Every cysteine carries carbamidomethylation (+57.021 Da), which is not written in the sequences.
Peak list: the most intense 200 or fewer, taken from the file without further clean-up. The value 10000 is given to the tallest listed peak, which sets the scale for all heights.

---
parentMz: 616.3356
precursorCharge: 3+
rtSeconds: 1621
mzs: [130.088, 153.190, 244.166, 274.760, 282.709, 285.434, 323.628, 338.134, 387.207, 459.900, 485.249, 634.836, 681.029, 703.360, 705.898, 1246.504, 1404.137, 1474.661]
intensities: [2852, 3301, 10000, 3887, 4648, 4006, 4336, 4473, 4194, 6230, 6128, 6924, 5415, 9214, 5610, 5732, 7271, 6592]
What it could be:
* VAEHPPRPASEPHVVPK, 60%
Neutral mass: 1845.985 Da
Identified fragments:
y2 244.166
y13^2 705.898
b13^2 703.360
y1-NH3 130.088

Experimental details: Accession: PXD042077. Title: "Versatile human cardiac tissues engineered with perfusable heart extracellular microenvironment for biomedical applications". The sample analysed here came from Sus scrofa domesticus. The protein sample was treated with trypsin for digestion. The instrument was Q Exactive HF, and the fragmentation method was HCD.